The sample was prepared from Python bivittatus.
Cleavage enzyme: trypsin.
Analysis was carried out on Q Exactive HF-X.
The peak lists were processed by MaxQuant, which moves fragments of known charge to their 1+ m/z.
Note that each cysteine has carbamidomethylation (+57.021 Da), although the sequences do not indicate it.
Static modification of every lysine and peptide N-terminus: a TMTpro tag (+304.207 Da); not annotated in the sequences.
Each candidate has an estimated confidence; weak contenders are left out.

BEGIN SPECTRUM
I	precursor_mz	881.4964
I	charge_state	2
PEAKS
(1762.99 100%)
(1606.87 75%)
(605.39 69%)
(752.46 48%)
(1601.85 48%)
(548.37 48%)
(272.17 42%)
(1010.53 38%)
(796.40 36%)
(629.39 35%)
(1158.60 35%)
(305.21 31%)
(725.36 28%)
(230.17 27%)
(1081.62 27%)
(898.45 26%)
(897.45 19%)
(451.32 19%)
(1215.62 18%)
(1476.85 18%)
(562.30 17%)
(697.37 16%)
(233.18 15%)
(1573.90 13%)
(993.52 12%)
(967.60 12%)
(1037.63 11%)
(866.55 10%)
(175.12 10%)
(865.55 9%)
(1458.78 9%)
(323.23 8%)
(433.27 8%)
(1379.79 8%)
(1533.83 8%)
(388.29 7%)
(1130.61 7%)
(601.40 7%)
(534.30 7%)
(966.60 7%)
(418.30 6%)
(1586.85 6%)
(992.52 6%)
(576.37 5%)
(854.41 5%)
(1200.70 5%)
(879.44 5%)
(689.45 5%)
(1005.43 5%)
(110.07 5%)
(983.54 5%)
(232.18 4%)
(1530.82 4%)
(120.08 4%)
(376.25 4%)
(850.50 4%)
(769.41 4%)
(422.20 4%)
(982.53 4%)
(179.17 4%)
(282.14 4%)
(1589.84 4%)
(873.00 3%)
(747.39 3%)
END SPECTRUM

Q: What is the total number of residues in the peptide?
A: Length: 10 residues.

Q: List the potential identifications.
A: PCYATLFGPK
Assignment confidence: 99%
Not ruled out: none

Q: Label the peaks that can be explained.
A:
| m/z | ion |
|---|---|
| 605.39 | y3 |
| 752.46 | y4 |
| 548.37 | y2 |
| 1010.53 | b6 |
| 796.40 | b4 |
| 305.21 | cleaved tag |
| 725.36 | b3 |
| 897.45 | b5 |
| 451.32 | y1 |
| 562.30 | b2 |
| 697.37 | a3 |
| 1037.63 | y7 |
| 865.55 | y5 |
| 433.27 | y5++ |
| 534.30 | a2 |
| 966.60 | y6 |
| 992.52 | b6-H2O |
| 1200.70 | y8 |
| 879.44 | b5-H2O |
| 120.08 | immonium F |
| 982.53 | a6 |

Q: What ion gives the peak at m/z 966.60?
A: The ion at m/z 966.60 is y6, corresponding to the last 6 residues (TLFGPK), charge 1+.